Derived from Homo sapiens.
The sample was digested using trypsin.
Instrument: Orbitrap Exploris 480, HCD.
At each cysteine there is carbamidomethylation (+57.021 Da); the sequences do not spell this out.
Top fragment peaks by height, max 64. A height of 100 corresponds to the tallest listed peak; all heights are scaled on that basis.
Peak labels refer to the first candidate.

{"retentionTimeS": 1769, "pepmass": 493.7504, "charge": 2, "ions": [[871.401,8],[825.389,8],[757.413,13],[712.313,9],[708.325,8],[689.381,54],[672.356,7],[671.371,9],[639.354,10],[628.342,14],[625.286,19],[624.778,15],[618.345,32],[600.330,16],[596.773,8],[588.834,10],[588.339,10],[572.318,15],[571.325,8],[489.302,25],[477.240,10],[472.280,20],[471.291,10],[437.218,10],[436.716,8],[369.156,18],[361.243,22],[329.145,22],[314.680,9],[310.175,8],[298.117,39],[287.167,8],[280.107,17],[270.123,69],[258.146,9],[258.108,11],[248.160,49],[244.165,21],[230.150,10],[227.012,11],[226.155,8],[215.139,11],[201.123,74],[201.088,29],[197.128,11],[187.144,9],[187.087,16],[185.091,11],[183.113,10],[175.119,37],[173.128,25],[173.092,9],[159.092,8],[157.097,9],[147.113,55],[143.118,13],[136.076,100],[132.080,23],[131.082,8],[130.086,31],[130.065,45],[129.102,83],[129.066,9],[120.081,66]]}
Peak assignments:
147.113  y1 +K
248.160  y2 +T
361.243  y3 +L
489.302  y4 +Q
618.345  y5 +E
689.381  y6 +A
298.117  b2 +[Glu->pyro-Glu]-EW
369.156  b3 +A
129.102  y1-H2O
130.086  y1-NH3
230.150  y2-H2O
471.291  y4-H2O
472.280  y4-NH3
600.330  y5-H2O
671.371  y6-H2O
672.356  y6-NH3
280.107  b2-H2O
270.123  a2
329.145  internal-AEQ
159.092  immonium W
Possible sequences:
* [Glu->pyro-Glu]-EWAEQLTK (leaning)